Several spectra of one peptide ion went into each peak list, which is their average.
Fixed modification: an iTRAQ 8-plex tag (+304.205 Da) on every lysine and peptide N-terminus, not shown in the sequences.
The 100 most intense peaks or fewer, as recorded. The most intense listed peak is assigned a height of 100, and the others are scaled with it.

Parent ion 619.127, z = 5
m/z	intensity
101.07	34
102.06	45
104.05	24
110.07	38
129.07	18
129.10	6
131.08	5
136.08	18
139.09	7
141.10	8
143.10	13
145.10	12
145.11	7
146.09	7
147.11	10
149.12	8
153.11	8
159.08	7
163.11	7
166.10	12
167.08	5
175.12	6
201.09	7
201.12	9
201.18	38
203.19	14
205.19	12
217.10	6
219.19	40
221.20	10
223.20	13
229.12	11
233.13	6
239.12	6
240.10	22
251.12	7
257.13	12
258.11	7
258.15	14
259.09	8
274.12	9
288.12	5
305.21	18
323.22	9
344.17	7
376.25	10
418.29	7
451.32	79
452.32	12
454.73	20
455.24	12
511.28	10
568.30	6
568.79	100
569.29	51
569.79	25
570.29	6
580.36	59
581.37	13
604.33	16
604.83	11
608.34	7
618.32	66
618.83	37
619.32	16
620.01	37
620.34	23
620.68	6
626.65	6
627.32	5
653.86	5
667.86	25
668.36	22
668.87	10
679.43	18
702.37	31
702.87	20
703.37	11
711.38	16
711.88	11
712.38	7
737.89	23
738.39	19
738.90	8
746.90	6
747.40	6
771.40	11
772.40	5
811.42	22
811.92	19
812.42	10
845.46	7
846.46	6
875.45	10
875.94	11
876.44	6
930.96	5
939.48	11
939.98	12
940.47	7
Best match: AMTYHLDVVSAEQQMFSGLVEK
Probability correct: 0.99
Molecular formula: C123[13C]14H219N33[15N]2O41S2 | Matched intensity: 65%
Fragment assignments: 101.07 is immonium Q, 102.06 is immonium E, 104.05 is immonium M, 110.07 is immonium H, 131.08 is int(SA-CO), 136.08 is immonium Y, 159.08 is int(SA), 201.09 is int(AE), 201.12 is int(LD-CO), 229.12 is int(LD), 240.10 is int(EQ-H2O), 257.13 is int(QQ), 258.11 is int(EQ), 258.15 is int(VSA), 288.12 is int(SAE), 305.21 is intact tag, 376.25 is b1, 451.32 is y1, 452.32 is y1 13C, 454.73 is b5++, 455.24 is b5++ 13C, 511.28 is b6++, 568.79 is b7++, 569.29 is b7++ 13C, 569.79 is b7++ 13C2, 570.29 is b7++ 13C3, 580.36 is y2, 581.37 is y2 13C, 608.34 is b3, 667.86 is b9++, 668.36 is b9++ 13C, 668.87 is b9++ 13C2, 679.43 is y3, 702.37 is b10-H2O++, 702.87 is b10-H2O++ 13C, 703.37 is b10-H2O++ 13C2, 711.38 is b10++, 711.88 is b10++ 13C, 712.38 is b10++ 13C2, 737.89 is b11-H2O++, 738.39 is b11-H2O++ 13C, 738.90 is b11-H2O++ 13C2, 746.90 is b11++, 747.40 is b11++ 13C, 771.40 is b4, 772.40 is b4 13C, 811.42 is b12++, 811.92 is b12++ 13C, 812.42 is b12++ 13C2, 875.45 is b13++, 875.94 is b13++ 13C, 876.44 is b13++ 13C2, 930.96 is b14-NH3++, 939.48 is b14++, 939.98 is b14++ 13C, 940.47 is b14++ 13C2

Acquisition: The biological material was derived from Escherichia coli. Acquired with HCD fragmentation.